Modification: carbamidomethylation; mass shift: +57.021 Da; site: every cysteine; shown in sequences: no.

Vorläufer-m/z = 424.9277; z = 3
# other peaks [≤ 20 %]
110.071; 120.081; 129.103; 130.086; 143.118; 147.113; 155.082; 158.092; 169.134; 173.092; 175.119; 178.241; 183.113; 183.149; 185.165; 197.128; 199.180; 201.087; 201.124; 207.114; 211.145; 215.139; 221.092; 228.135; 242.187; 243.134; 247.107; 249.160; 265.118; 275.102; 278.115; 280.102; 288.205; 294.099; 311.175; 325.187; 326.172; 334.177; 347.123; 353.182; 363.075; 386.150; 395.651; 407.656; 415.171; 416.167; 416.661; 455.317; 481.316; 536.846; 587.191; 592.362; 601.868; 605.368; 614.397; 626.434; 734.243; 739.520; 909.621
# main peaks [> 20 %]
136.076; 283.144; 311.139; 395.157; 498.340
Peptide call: AEYGLLKPILR
Confidence: 99%
Could also be: none
PTMs: none
Formula: C60H101N15O15
Monoisotopic mass: 1271.7602 Da
Precursor error: +0.9 ppm
Cleavages seen: 7 of 10
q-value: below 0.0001
Labelled peaks:
175.119,y1
288.205,y2
498.340,y4
626.434,y5
739.520,y6
909.621,y8
455.317,y8++
536.846,y9++
201.087,b2
158.092,y1-NH3
481.316,y4-NH3
592.362,y10-H2O++
173.092,a2
334.177,internal-YGL
136.076,Imm-Y

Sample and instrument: The sample derives from Moorella thermoacetica ATCC 39073. The enzyme used for digestion was trypsin. How were the spectra acquired? On Orbitrap Fusion Lumos, using HCD.